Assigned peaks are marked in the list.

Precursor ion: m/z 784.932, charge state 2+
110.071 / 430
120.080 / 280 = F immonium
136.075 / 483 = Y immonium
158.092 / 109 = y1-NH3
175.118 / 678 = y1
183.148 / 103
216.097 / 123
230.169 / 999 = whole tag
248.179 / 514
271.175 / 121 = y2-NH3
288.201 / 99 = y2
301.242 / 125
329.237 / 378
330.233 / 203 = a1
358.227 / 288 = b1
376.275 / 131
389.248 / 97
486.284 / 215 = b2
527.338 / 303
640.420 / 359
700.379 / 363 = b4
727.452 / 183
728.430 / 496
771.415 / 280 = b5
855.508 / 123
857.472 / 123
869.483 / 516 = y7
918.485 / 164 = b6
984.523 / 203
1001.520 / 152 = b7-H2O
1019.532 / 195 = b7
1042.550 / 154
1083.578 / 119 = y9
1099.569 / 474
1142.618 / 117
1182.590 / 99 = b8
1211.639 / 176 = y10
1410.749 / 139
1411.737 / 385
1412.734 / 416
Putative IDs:
* [TMT6plex]-QQVDAFTYVLR (99%)
Modified residues: a TMT 6/10/11-plex tag on the N-terminus
Chemical formula: C69[13C]4H114N17[15N]O20
Calculated mass: 1567.8561 Da
Share of listed intensity explained: 51%
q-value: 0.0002
Observed mass: 1567.849 Da
Residues whose order the peaks leave open: V3-D4

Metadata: Species sampled: Arabidopsis thaliana. Sample conditions: material: whole seedlings. Proteolysis: trypsin. Mass spectrometer: Q Exactive. Fragmentation method: HCD.